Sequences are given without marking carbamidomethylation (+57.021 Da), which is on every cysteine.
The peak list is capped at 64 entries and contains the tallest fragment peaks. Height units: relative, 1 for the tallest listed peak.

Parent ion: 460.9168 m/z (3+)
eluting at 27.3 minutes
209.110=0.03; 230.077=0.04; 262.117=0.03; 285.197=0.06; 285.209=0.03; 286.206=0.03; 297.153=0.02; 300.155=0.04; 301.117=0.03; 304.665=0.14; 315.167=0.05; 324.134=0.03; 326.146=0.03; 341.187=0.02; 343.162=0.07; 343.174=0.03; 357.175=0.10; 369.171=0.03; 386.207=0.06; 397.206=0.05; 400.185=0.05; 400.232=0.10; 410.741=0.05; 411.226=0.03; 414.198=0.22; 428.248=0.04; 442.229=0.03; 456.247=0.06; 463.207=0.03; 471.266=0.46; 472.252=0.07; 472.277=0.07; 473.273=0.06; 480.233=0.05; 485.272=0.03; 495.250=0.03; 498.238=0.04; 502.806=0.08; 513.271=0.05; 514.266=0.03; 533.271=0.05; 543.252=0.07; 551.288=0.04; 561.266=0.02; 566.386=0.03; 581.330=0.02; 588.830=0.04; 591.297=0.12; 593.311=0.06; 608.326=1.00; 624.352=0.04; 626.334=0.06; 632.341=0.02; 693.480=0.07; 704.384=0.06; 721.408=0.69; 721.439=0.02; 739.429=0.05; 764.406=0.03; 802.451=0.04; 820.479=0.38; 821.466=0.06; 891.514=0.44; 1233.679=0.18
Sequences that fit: unidentified

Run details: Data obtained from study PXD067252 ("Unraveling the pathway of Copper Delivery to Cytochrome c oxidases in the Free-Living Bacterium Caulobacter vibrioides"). Sample source (organism): Caulobacter vibrioides NA1000. Sample conditions: strain: NA1000; material: whole cells. The enzyme used for digestion was trypsin. Recorded on timsTOF Pro.